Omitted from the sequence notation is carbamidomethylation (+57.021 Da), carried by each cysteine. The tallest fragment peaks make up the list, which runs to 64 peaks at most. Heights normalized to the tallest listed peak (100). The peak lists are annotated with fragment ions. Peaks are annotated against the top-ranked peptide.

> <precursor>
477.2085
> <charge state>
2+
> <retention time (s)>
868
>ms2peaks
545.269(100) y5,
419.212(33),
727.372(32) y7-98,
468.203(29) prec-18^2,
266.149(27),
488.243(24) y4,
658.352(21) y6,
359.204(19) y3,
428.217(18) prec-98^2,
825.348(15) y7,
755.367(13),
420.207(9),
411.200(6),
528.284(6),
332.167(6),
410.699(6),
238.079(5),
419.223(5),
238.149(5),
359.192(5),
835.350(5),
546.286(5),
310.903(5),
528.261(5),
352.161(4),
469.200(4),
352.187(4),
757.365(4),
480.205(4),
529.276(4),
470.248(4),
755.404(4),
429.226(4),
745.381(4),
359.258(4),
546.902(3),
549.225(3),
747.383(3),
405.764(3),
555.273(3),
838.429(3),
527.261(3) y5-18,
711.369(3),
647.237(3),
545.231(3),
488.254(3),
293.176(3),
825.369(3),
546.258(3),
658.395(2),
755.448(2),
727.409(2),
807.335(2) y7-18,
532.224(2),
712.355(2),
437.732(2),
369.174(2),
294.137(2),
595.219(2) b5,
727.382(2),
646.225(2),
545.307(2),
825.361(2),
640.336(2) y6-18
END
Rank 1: QS[Phospho]LGESPR (0.99)
Precursor mass error: +1.0 ppm
Share of listed intensity explained: 51%
Protein: Actin-binding LIM protein 1 (ABLIM1, O14639)
Taxon: Homo sapiens
Measured neutral mass: 952.402 Da
Order not fixed by the main ion series: S6-R8

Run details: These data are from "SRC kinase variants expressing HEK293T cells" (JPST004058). The sample comes from Homo sapiens. Recorded for this sample: strain: HEK293T; material: cell lysate; extract: TiO2 phosphopeptide enrichment. Digestion protease: trypsin.